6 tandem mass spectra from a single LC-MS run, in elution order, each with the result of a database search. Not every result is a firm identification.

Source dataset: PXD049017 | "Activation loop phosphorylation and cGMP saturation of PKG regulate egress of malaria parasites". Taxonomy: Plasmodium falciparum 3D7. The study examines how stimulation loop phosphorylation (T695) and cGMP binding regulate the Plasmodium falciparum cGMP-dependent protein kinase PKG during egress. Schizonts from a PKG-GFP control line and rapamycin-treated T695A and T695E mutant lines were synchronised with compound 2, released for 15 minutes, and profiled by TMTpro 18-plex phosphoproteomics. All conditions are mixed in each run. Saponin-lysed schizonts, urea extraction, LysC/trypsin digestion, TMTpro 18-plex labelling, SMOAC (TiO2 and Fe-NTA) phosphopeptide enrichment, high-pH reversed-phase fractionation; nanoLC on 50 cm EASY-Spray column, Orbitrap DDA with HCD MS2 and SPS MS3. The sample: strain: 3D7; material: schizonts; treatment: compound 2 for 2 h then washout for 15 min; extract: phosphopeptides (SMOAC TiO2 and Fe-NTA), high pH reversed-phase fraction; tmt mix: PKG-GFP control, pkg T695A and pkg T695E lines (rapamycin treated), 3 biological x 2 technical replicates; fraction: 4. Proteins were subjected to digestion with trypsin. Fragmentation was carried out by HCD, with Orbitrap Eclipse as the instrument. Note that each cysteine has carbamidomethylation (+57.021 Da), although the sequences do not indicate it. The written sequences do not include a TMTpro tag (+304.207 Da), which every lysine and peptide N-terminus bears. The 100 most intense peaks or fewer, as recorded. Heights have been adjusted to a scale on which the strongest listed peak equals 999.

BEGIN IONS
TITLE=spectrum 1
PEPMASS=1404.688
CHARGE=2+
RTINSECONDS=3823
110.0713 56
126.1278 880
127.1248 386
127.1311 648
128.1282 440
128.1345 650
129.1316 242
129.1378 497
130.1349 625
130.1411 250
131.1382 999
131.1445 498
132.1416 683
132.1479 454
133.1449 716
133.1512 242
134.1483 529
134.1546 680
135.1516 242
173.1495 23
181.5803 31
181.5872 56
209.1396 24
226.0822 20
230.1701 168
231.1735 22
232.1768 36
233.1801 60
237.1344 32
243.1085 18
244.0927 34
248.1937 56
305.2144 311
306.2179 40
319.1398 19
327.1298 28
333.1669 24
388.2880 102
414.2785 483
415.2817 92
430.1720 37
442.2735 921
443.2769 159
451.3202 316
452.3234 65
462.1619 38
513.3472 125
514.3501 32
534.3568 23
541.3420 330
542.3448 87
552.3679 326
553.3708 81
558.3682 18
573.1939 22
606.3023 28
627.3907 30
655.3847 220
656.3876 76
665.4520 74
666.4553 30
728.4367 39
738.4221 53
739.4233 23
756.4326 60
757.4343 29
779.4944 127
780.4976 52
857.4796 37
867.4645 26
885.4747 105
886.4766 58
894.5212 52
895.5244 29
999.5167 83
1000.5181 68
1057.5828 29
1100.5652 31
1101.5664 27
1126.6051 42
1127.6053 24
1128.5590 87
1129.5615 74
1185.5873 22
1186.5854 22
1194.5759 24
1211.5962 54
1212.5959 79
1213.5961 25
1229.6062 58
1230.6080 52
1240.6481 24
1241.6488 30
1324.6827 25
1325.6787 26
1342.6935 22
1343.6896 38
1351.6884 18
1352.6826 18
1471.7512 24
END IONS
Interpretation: HVNTENETIQNS[+79.9663]YDNITK
Assignment confidence: 99%
Other possibilities: none found
PTMs: phosphorylation on S12; Formula: C104[13C]14H189N28[15N]4O44P
Fragment annotation:
  110.0713 imm(H)
  126.1278 reporter
  127.1248 reporter
  127.1311 reporter
  128.1282 reporter
  128.1345 reporter
  129.1316 reporter
  129.1378 reporter
  130.1349 reporter
  130.1411 reporter
  131.1382 reporter
  131.1445 reporter
  132.1416 reporter
  132.1479 reporter
  133.1449 reporter
  133.1512 reporter
  134.1483 reporter
  134.1546 reporter
  135.1516 reporter
  226.0822 internal-EN-H2O
  243.1085 internal-QN
  244.0927 internal-EN
  305.2144 whole tag
  306.2179 whole tag M+1
  414.2785 a1
  415.2817 a1 M+1
  442.2735 b1
  443.2769 b1 M+1
  451.3202 y1
  452.3234 y1 M+1
  513.3472 a2
  514.3501 a2 M+1
  534.3568 y2-H2O
  541.3420 b2
  542.3448 b2 M+1
  552.3679 y2
  553.3708 y2 M+1
  627.3907 a3
  655.3847 b3
  656.3876 b3 M+1
  665.4520 y3
  666.4553 y3 M+1
  728.4367 a4
  738.4221 b4-H2O
  739.4233 b4-H2O M+1
  756.4326 b4
  757.4343 b4 M+1
  779.4944 y4
  780.4976 y4 M+1
  857.4796 a5
  867.4645 b5-H2O
  885.4747 b5
  886.4766 b5 M+1
  894.5212 y5
  895.5244 y5 M+1
  999.5167 b6
  1000.5181 b6 M+1
  1057.5828 y6
  1100.5652 a7
  1101.5664 a7 M+1
  1126.6051 y7-H3PO4
  1127.6053 y7-H3PO4 M+1
  1128.5590 b7
  1129.5615 b7 M+1
  1211.5962 b8-H2O
  1212.5959 b8-H2O M+1
  1213.5961 b8-H2O M+2
  1229.6062 b8
  1230.6080 b8 M+1
  1240.6481 y8-H3PO4
  1241.6488 y8-H3PO4 M+1
  1324.6827 b9-H2O
  1325.6787 b9-H2O M+1
  1342.6935 b9

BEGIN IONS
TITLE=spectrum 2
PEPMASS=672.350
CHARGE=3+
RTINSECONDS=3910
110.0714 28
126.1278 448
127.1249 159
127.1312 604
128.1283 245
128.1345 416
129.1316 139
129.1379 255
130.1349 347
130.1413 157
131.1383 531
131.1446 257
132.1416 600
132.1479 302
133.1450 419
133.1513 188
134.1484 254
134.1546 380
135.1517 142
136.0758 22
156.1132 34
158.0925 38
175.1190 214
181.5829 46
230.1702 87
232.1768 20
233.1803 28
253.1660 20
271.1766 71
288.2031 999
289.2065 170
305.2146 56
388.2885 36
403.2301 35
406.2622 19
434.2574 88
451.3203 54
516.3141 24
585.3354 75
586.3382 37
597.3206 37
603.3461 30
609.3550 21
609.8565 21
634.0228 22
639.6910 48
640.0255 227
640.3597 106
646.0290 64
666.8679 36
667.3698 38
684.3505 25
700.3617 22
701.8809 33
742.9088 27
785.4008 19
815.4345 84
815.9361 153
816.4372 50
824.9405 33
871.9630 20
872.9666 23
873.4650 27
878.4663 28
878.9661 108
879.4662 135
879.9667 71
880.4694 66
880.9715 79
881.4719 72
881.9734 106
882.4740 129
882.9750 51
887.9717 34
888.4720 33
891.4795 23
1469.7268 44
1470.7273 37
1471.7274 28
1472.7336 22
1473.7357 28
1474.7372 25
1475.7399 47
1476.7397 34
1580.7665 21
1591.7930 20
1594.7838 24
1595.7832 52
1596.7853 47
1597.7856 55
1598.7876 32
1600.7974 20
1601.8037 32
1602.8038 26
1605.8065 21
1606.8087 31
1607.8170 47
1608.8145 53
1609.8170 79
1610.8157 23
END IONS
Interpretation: EYSTKDS[+79.9663]IDLR
Assignment confidence: 99%
Other possibilities: none found
PTMs: phosphorylation on S7; Formula: C72[13C]14H142N17[15N]4O31P
Fragment annotation:
  126.1278 reporter
  127.1249 reporter
  127.1312 reporter
  128.1283 reporter
  128.1345 reporter
  129.1316 reporter
  129.1379 reporter
  130.1349 reporter
  130.1413 reporter
  131.1383 reporter
  131.1446 reporter
  132.1416 reporter
  132.1479 reporter
  133.1450 reporter
  133.1513 reporter
  134.1484 reporter
  134.1546 reporter
  135.1517 reporter
  136.0758 imm(Y)
  158.0925 y1-NH3
  175.1190 y1
  271.1766 y2-NH3
  288.2031 y2
  289.2065 y2 M+1
  305.2146 whole tag
  403.2301 y3
  406.2622 a1
  434.2574 b1
  516.3141 y4
  585.3354 y5-H3PO4
  586.3382 y5-H3PO4 M+1
  597.3206 b2
  609.3550 b5²⁺
  609.8565 b5²⁺ M+1
  639.6910 prec-H3PO4³⁺
  666.8679 b6²⁺
  667.3698 b6²⁺ M+1
  684.3505 b3
  700.3617 y6-H3PO4
  785.4008 b4
  815.4345 b9-H3PO4²⁺
  815.9361 b9-H3PO4²⁺ M+1
  816.4372 b9-H3PO4²⁺ M+2
  1595.7832 b8-NH3
  1596.7853 b8-NH3 M+1
  1597.7856 b8-NH3 M+2
  1598.7876 b8-NH3 M+3

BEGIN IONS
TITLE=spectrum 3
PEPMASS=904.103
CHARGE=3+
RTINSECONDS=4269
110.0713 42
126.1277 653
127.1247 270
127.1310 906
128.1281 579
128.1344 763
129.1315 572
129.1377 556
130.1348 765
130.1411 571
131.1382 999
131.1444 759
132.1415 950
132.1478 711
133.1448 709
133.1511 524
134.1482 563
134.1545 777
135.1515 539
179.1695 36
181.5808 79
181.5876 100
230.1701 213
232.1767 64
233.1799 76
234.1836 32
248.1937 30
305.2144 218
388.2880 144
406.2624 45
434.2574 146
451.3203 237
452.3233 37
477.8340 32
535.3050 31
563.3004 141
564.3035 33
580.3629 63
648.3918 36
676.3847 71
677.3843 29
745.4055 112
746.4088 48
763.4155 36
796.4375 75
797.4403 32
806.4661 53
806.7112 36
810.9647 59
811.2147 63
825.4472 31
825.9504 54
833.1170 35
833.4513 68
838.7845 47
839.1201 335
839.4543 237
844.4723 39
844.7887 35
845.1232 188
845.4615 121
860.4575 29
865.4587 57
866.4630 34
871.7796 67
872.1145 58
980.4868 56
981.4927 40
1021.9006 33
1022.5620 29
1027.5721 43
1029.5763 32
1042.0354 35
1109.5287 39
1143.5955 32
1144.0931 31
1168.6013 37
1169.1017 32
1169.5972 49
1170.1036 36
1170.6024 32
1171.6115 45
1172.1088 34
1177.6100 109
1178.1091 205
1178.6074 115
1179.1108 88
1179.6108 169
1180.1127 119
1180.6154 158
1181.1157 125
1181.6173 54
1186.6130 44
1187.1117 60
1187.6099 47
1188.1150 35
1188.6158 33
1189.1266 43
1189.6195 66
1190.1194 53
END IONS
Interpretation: EELS[+79.9663]VKEEDS[+79.9663]SEEK
Assignment confidence: 95%
Other possibilities: none found
PTMs: phosphorylation on S4 and phosphorylation on S10; Formula: C90[13C]21H185N19[15N]6O47P2
Fragment annotation:
  126.1277 reporter
  127.1247 reporter
  127.1310 reporter
  128.1281 reporter
  128.1344 reporter
  129.1315 reporter
  129.1377 reporter
  130.1348 reporter
  130.1411 reporter
  131.1382 reporter
  131.1444 reporter
  132.1415 reporter
  132.1478 reporter
  133.1448 reporter
  133.1511 reporter
  134.1482 reporter
  134.1545 reporter
  135.1515 reporter
  305.2144 whole tag
  406.2624 a1
  434.2574 b1
  451.3203 y1
  452.3233 y1 M+1
  535.3050 a2
  563.3004 b2
  564.3035 b2 M+1
  580.3629 y2
  648.3918 a3
  676.3847 b3
  677.3843 b3 M+1
  745.4055 b4-H3PO4
  746.4088 b4-H3PO4 M+1
  796.4375 y4
  797.4403 y4 M+1
  825.4472 b9-H3PO4²⁺
  825.9504 b9-H3PO4²⁺ M+1
  844.4723 b5-H3PO4
  865.4587 y5-H3PO4
  866.4630 y5-H3PO4 M+1
  980.4868 y6-H3PO4
  981.4927 y6-H3PO4 M+1
  1109.5287 y7-H3PO4

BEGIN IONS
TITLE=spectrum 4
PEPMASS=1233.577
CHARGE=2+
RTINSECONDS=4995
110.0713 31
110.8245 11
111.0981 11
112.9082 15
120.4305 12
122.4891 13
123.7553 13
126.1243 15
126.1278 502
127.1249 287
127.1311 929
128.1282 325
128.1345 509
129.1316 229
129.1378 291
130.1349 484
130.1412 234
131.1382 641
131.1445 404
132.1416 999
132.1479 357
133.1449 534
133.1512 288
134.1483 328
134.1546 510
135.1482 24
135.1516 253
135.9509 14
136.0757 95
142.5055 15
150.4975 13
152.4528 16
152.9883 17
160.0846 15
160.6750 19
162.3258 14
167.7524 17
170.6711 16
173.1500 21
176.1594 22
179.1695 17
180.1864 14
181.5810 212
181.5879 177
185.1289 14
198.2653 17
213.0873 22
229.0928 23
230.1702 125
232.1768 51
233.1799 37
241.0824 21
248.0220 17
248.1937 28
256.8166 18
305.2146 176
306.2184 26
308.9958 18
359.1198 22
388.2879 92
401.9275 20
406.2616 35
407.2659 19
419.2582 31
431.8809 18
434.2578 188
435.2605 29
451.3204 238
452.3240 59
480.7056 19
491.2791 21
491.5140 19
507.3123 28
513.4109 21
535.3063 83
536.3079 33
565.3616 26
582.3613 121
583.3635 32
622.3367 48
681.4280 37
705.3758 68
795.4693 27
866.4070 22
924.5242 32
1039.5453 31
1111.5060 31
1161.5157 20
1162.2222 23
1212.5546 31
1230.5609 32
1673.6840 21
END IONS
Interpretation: ETST[+79.9663]CTYTVDENVMK
Assignment confidence: 65%
Other possibilities: ETSTCT[+79.9663]YTVDENVMK (20%); ETSTCTYT[+79.9663]VDENVMK (10%)
Fragment annotation (top candidate):
  126.1243 reporter
  126.1278 reporter
  127.1249 reporter
  127.1311 reporter
  128.1282 reporter
  128.1345 reporter
  129.1316 reporter
  129.1378 reporter
  130.1349 reporter
  130.1412 reporter
  131.1382 reporter
  131.1445 reporter
  132.1416 reporter
  132.1479 reporter
  133.1449 reporter
  133.1512 reporter
  134.1483 reporter
  134.1546 reporter
  135.1482 reporter
  135.1516 reporter
  136.0757 imm(Y)
  305.2146 whole tag
  306.2184 whole tag M+1
  359.1198 internal-DEN
  406.2616 a1
  407.2659 a1 M+1
  434.2578 b1
  435.2605 b1 M+1
  451.3204 y1
  452.3240 y1 M+1
  507.3123 a2
  535.3063 b2
  536.3079 b2 M+1
  582.3613 y2
  583.3635 y2 M+1
  622.3367 b3
  681.4280 y3
  705.3758 b4-H3PO4
  795.4693 y4
  924.5242 y5
  1039.5453 y6
  1230.5609 b8-H3PO4

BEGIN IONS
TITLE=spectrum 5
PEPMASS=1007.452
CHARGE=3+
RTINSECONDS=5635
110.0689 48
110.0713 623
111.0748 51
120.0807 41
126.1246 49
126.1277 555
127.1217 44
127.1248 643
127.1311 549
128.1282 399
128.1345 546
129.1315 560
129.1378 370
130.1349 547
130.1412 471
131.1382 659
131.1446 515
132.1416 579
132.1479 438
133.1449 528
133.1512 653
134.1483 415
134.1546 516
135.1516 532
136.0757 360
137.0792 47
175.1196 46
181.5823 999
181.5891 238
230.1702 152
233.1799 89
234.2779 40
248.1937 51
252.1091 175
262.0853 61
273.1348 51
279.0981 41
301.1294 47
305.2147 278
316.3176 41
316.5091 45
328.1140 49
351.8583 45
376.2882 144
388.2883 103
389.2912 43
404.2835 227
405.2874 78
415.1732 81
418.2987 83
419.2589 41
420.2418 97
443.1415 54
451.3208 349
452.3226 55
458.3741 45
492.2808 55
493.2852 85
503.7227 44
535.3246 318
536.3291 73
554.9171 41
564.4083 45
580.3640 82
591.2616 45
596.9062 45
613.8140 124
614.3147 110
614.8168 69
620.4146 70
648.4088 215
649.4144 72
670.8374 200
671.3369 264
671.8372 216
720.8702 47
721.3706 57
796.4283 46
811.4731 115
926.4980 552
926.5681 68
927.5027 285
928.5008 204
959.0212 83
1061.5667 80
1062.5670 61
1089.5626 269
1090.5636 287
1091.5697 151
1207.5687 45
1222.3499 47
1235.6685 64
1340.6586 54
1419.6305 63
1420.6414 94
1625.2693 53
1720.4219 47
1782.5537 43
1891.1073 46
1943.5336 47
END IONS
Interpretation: VMIYDYHNVPDDDNMM[+15.9949]S[+79.9663]EK
Assignment confidence: 85%
Other possibilities: VMIYDYHNVPDDDNM[+15.9949]MS[+79.9663]EK (15%)
PTMs: oxidation on M16 and phosphorylation on S17; Formula: C114[13C]14H197N26[15N]4O45PS3
Fragment annotation (top candidate):
  110.0713 imm(H)
  111.0748 imm(H) M+1
  126.1246 reporter
  126.1277 reporter
  127.1217 reporter
  127.1248 reporter
  127.1311 reporter
  128.1282 reporter
  128.1345 reporter
  129.1315 reporter
  129.1378 reporter
  130.1349 reporter
  130.1412 reporter
  131.1382 reporter
  131.1446 reporter
  132.1416 reporter
  132.1479 reporter
  133.1449 reporter
  133.1512 reporter
  134.1483 reporter
  134.1546 reporter
  135.1516 reporter
  136.0757 imm(Y)
  137.0792 imm(Y) M+1
  252.1091 internal-HN
  273.1348 internal-YH-CO
  279.0981 internal-YD
  301.1294 internal-YH
  305.2147 whole tag
  328.1140 internal-PDD
  376.2882 a1
  404.2835 b1
  405.2874 b1 M+1
  415.1732 internal-YHN
  443.1415 internal-PDDD
  451.3208 y1
  452.3226 y1 M+1
  535.3246 b2
  536.3291 b2 M+1
  580.3640 y2
  613.8140 b7²⁺
  614.3147 b7²⁺ M+1
  614.8168 b7²⁺ M+2
  620.4146 a3
  648.4088 b3
  649.4144 b3 M+1
  670.8374 b8²⁺
  671.3369 b8²⁺ M+1
  671.8372 b8²⁺ M+2
  796.4283 y4-H3PO4
  811.4731 b4
  926.4980 b5
  927.5027 b5 M+1
  928.5008 b5 M+2
  1061.5667 a6
  1062.5670 a6 M+1
  1089.5626 b6
  1090.5636 b6 M+1
  1091.5697 b6 M+2
  1340.6586 b8

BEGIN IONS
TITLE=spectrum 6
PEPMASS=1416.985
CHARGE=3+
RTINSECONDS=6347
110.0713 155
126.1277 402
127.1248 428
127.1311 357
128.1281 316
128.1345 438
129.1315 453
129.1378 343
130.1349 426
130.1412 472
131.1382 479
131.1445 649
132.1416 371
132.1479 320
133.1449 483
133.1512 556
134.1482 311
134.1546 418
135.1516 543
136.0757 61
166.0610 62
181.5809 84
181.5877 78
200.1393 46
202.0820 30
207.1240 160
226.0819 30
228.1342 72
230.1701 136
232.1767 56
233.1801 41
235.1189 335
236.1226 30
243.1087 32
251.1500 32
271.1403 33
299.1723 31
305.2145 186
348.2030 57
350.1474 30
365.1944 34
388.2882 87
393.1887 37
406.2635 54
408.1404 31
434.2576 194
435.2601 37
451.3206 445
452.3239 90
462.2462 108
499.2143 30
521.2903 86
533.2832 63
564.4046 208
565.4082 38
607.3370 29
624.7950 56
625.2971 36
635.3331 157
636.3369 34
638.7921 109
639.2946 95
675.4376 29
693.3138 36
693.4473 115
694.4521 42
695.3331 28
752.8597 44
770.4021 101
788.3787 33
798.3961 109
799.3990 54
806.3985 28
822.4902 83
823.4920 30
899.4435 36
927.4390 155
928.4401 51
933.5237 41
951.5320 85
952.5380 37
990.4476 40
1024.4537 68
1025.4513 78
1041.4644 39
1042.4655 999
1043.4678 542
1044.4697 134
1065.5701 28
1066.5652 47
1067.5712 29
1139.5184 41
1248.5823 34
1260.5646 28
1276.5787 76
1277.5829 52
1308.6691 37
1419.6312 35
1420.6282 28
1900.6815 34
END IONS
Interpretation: ESNYEDPHLNACLSDS[+79.9663]NIDGVNINQNEEELK
Assignment confidence: 60%
Other possibilities: ESNYEDPHLNACLS[+79.9663]DSNIDGVNINQNEEELK (40%)
Fragment annotation (top candidate):
  110.0713 imm(H)
  126.1277 reporter
  127.1248 reporter
  127.1311 reporter
  128.1281 reporter
  128.1345 reporter
  129.1315 reporter
  129.1378 reporter
  130.1349 reporter
  130.1412 reporter
  131.1382 reporter
  131.1445 reporter
  132.1416 reporter
  132.1479 reporter
  133.1449 reporter
  133.1512 reporter
  134.1482 reporter
  134.1546 reporter
  135.1516 reporter
  136.0757 imm(Y)
  200.1393 internal-LN-CO
  202.0820 internal-SN
  207.1240 internal-PH-CO
  228.1342 internal-LN
  235.1189 internal-PH
  236.1226 internal-PH M+1
  243.1087 internal-NQ
  251.1500 internal-HL
  271.1403 internal-GVN
  299.1723 internal-LNA
  305.2145 whole tag
  348.2030 internal-PHL
  350.1474 internal-DPH
  365.1944 internal-HLN
  406.2635 a1
  408.1404 internal-YED
  434.2576 b1
  435.2601 b1 M+1
  451.3206 y1
  452.3239 y1 M+1
  462.2462 internal-PHLN
  521.2903 b2
  533.2832 internal-PHLNA
  564.4046 y2
  565.4082 y2 M+1
  607.3370 a3
  635.3331 b3
  636.3369 b3 M+1
  638.7921 b8²⁺
  639.2946 b8²⁺ M+1
  675.4376 y3-H2O
  693.3138 internal-PHLNAC
  693.4473 y3
  694.4521 y3 M+1
  695.3331 b9²⁺
  770.4021 a4
  798.3961 b4
  799.3990 b4 M+1
  822.4902 y4
  823.4920 y4 M+1
  899.4435 a5
  927.4390 b5
  928.4401 b5 M+1
  933.5237 y5-H2O
  951.5320 y5
  952.5380 y5 M+1
  1024.4537 b6-H2O
  1025.4513 b6-H2O M+1
  1042.4655 b6
  1043.4678 b6 M+1
  1044.4697 b6 M+2
  1065.5701 y6
  1139.5184 b7
  1248.5823 a8
  1276.5787 b8
  1277.5829 b8 M+1